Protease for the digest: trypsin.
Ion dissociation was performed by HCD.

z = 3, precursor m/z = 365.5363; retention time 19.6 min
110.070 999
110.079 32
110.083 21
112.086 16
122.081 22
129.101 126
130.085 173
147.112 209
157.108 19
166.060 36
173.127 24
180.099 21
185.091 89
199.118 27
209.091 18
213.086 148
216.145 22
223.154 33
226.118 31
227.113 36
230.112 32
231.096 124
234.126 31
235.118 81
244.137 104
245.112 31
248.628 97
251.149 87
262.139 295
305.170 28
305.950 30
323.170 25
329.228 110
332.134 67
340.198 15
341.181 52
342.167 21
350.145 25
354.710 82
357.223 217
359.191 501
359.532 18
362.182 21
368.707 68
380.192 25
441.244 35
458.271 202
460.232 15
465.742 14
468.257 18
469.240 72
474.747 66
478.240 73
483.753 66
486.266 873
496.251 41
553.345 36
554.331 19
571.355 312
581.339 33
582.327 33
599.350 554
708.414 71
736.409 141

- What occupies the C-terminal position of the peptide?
  The residue is lysine (K).

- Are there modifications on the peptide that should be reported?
  None to report.

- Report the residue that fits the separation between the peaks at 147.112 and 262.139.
  The spacing of 115.027 matches aspartate (D), whose residue mass is 115.027.

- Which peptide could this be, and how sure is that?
  RSLELHPDK
Match confidence: secure
Alternatives: none

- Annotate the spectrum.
  147.112: y(1)+; 262.139: y(2)+; 359.191: y(3)+; 180.099: y(3)++; 496.251: y(4)+; 248.628: y(4)++; 305.170: y(5)++; 244.137: b(2)+; 357.223: b(3)+; 486.266: b(4)+; 599.350: b(5)+; 736.409: b(6)+; 368.707: b(6)++; 474.747: b(8)++; 129.101: y(1)-H2O+; 130.085: y(1)-NH3+; 245.112: y(2)-NH3+; 341.181: y(3)-H2O+; 342.167: y(3)-NH3+; 478.240: y(4)-H2O+; 227.113: b(2)-NH3+; 340.198: b(3)-NH3+; 468.257: b(4)-H2O+; 469.240: b(4)-NH3+; 581.339: b(5)-H2O+; 582.327: b(5)-NH3+; 465.742: b(8)-H2O++; 216.145: a(2)+; 329.228: a(3)+; 458.271: a(4)+; 571.355: a(5)+; 708.414: a(6)+; 359.532: prec-H2O+++; 185.091: int PD-CO; 213.086: int PD; 223.154: int LH-CO; 235.118: int HP; 251.149: int LH; 350.145: int HPD; 362.182: int ELH-H2O; 380.192: int ELH; 110.070: immonium H; 112.086: immonium R-NH3